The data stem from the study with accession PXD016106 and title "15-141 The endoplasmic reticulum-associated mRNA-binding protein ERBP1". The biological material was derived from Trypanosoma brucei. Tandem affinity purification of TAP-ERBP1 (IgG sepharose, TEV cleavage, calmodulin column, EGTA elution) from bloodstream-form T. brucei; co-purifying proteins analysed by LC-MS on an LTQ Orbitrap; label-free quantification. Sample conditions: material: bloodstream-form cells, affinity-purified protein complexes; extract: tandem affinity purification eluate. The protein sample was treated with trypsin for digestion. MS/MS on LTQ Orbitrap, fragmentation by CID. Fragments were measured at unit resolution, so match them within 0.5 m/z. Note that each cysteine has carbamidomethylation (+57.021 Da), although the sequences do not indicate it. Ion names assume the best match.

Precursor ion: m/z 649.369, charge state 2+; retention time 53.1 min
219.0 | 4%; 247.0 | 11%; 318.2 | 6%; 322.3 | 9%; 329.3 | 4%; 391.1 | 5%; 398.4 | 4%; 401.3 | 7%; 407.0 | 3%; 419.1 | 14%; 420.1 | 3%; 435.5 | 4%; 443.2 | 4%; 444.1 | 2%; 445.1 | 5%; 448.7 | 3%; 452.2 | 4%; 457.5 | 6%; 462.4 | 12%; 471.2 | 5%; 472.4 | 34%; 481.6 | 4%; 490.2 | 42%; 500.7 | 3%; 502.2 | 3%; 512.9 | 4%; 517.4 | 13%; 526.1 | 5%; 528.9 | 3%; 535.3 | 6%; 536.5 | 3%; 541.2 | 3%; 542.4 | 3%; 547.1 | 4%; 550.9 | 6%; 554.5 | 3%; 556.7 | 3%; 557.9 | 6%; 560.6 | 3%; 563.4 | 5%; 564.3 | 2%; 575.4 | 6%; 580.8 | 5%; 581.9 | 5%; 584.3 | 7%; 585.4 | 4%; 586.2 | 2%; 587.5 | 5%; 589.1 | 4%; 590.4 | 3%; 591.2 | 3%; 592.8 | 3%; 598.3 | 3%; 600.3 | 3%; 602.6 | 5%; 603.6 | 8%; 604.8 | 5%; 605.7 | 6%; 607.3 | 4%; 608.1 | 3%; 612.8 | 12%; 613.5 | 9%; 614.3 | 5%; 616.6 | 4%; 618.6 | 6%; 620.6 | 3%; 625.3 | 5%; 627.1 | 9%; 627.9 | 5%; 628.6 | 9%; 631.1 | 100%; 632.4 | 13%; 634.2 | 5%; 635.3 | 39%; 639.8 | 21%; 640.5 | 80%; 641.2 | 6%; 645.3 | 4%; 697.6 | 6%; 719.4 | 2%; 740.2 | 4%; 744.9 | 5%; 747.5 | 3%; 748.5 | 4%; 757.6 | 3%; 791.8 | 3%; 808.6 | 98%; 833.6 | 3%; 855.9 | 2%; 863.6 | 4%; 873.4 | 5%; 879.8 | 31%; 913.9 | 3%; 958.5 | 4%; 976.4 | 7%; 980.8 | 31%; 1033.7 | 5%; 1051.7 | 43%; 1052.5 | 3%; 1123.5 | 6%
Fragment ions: {"b2": 247.0, "b3": 318.2, "y2": 322.3, "b4-H2O": 401.3, "b4": 419.1, "b4 iso1": 420.1, "b5-H2O": 472.4, "b5": 490.2, "y9-H2O++": 517.4, "b6-H2O": 635.3, "prec-H2O++": 640.5, "y5": 645.3, "y6": 808.6, "b8": 863.6, "y7": 879.8, "b9-H2O": 958.5, "b9": 976.4, "y8": 980.8, "y9-H2O": 1033.7, "y9": 1051.7}
Likeliest peptide: VFATAYPLLFR (prob. 0.99)
Calculated monoisotopic mass: 1296.7230 Da | Matched intensity: 50% | Backbone bonds with an ion: 7 of 10 | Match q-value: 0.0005 | Neutral mass: 1296.723 Da | Order taken from the database: V1-F2, P7-L8, F10-R11